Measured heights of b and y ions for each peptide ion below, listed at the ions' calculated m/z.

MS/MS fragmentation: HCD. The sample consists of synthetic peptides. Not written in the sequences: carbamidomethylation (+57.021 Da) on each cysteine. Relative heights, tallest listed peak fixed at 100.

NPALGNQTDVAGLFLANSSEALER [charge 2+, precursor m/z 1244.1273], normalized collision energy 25
175.119;11 <y1>
212.103;20 <b2>
283.140;33 <b3>
304.162;10 <y2>
396.224;30 <b4>
488.283;9 <y4>
567.289;9 <b6>
695.347;19 <b7>
704.357;9 <y6>
791.389;27 <y7>
796.395;9 <b8>
905.432;36 <y8>
911.422;18 <b9>
976.469;56 <y9>
1010.490;49 <b10>
1046.519;10 <y20(2+)>
1081.527;41 <b11>
1089.553;61 <y10>
1103.061;35 <y21(2+)>
1138.549;37 <b12>
1138.579;37 <y22(2+)>
1187.106;83 <y23(2+)>
1236.622;83 <y11>
1251.633;24 <b13>
1349.706;9 <y12>
1398.701;17 <b14>
1406.727;100 <y13>
1477.765;86 <y14>
1511.785;22 <b15>
1576.833;21 <y15>
1582.822;21 <b16>
1691.860;25 <y16>
1792.908;31 <y17>
1920.966;10 <y18>

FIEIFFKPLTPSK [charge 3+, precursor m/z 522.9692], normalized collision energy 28
147.113;5 <y1>
261.160;24 <b2>
321.695;5 <y6(2+)>
331.198;15 <y3>
385.742;2 <y7(2+)>
390.202;14 <b3>
432.245;4 <y4>
459.276;3 <y8(2+)>
503.286;3 <b4>
532.811;27 <y9(2+)>
589.353;25 <y10(2+)>
642.382;28 <y6>
653.874;100 <y11(2+)>
710.416;3 <y12(2+)>
770.477;8 <y7>
917.545;7 <y8>
1064.614;8 <y9>

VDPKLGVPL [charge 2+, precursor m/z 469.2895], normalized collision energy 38
132.102;1 <y1>
215.103;13 <b2>
229.155;100 <y2>
362.242;2 <y7(2+)>
440.250;1 <b4>
553.334;1 <b5>
610.356;15 <b6>
626.424;2 <y6>
709.424;3 <b7>
723.476;5 <y7>

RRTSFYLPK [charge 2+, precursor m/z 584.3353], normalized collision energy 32
147.113;14 <y1>
244.166;100 <y2>
251.148;2 <b4(2+)>
313.210;2 <b2>
324.682;4 <b5(2+)>
357.250;6 <y3>
406.214;30 <b6(2+)>
462.756;58 <b7(2+)>
511.283;18 <b8(2+)>
648.358;3 <b5>
667.381;1 <y5>
811.421;12 <b6>
855.461;2 <y7>
924.505;32 <b7>
1011.562;1 <y8>

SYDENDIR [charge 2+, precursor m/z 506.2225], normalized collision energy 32
175.119;18 <y1>
251.103;18 <b2>
288.203;45 <y2>
366.130;8 <b3>
403.230;5 <y3>
462.707;2 <y7(2+)>
517.273;16 <y4>
646.315;22 <y5>
761.342;100 <y6>
924.406;3 <y7>

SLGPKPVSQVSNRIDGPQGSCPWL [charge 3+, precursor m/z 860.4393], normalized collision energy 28
201.123;10 <b2>
318.181;22 <y2>
355.198;5 <b4>
415.234;100 <y3>
483.293;6 <b5>
497.290;4 <b10(2+)>
575.265;18 <y4>
675.878;18 <b13(2+)>
679.414;6 <b7>
732.420;14 <b14(2+)>
789.934;34 <b15(2+)>
818.444;22 <b16(2+)>
894.504;11 <b9>
931.000;37 <b18(2+)>
959.511;19 <b19(2+)>
993.573;8 <b10>
1003.027;32 <b20(2+)>
1083.042;81 <b21(2+)>

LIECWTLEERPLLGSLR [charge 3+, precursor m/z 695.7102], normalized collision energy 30
175.119;3 <y1>
227.175;19 <b2>
356.218;4 <b3>
456.293;2 <y8(2+)>
516.249;2 <b4>
520.814;8 <y9(2+)>
585.336;8 <y10(2+)>
641.878;12 <y11(2+)>
692.401;29 <y12(2+)>
755.477;4 <y7>
785.441;30 <y13(2+)>
865.456;38 <y14(2+)>
929.978;100 <y15(2+)>
986.520;13 <y16(2+)>

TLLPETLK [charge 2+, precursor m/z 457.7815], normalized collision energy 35
147.113;33 <y1>
215.139;80 <b2>
260.197;9 <y2>
350.716;4 <y6(2+)>
361.245;22 <y3>
490.287;5 <y4>
554.318;5 <b5>
587.340;100 <y5>
700.424;59 <y6>

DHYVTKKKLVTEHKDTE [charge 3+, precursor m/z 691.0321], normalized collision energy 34
148.060;11 <y1>
249.108;8 <y2>
253.093;100 <b2>
416.156;39 <b3>
492.230;8 <y4>
557.324;8 <b9(2+)>
629.289;9 <y5>
828.470;19 <y14(2+)>
859.379;13 <y7>
910.002;24 <y15(2+)>
958.448;17 <y8>

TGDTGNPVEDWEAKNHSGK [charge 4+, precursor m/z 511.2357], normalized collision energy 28
147.113;2 <y1>
159.076;6 <b2>
204.134;3 <y2>
274.103;7 <b3>
291.166;5 <y3>
352.846;1 <y9(3+)>
371.204;3 <y7(2+)>
375.151;5 <b4>
432.173;7 <b5>
435.725;1 <y8(2+)>
499.576;53 <y13(3+)>
528.765;14 <y9(2+)>
537.590;1 <y14(3+)>
542.268;4 <y5>
546.215;32 <b6>
586.278;11 <y10(2+)>
643.268;14 <b7>
650.799;100 <y11(2+)>
670.363;3 <y6>
700.334;19 <y12(2+)>
741.400;6 <y7>
748.860;47 <y13(2+)>
805.882;1 <y14(2+)>
834.392;5 <y15(2+)>
870.443;3 <y8>
1056.522;1 <y9>